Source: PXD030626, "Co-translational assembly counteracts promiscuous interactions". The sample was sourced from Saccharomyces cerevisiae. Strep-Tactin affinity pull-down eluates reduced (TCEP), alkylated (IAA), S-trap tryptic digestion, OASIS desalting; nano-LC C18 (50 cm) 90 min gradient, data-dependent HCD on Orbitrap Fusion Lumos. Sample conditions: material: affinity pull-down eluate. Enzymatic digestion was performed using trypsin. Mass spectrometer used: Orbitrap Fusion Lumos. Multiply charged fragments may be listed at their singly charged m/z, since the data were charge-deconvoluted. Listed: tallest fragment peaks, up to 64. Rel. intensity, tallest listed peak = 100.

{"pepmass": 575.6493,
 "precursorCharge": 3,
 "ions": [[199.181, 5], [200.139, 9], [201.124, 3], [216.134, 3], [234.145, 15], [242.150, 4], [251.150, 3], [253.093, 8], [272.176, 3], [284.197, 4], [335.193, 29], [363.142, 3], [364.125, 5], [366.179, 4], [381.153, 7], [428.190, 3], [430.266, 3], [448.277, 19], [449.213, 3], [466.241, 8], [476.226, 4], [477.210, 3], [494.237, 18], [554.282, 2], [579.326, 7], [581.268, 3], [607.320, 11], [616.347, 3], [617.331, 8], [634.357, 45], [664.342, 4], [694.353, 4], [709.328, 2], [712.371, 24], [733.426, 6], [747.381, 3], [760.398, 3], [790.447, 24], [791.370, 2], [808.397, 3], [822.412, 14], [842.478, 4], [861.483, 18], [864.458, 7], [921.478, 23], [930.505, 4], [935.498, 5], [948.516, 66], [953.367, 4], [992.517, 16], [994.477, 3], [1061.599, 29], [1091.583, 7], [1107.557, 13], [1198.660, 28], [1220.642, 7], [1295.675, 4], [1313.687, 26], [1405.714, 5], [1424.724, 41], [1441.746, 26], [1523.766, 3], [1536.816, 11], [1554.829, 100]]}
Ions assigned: y2 +SK at 234.145, y3 +T at 335.193, y4 +L at 448.277, y5 +W at 634.357, y6 +V at 733.426, y7 +G at 790.447, y8 +A at 861.483, y9 +S at 948.516, y10 +I at 1061.599, y11 +H at 1198.660, y12 +D at 1313.687, y13 +Q at 1441.746, y14 +I at 1554.829, b3 +GLI at 284.197, b6 +QDH at 664.342, b8 +IS at 864.458, b9 +A at 935.498, b10 +G at 992.517, b11 +V at 1091.583, y2-H2O at 216.134, y4-H2O at 430.266, y5-H2O at 616.347, y5-NH3 at 617.331, y9-H2O at 930.505, y12-H2O at 1295.675, y13-NH3 at 1424.724, y13-H2O^2 at 712.371, y14-H2O at 1536.816, b7-NH3 at 760.398, internal IS at 201.124, internal IQ at 242.150, internal HI at 251.150, internal DH at 253.093, internal DHI at 366.179, internal QDH at 381.153, internal IQDH at 494.237
Proposed sequence: GLIQDHISAGVWLTSK (secure)
Mods: none; Formula: C78H125N21O23; Monoisotopic mass: 1723.9257 Da; Matched intensity: 80%; Organism: Saccharomyces cerevisiae; Observed mass: 1723.926 Da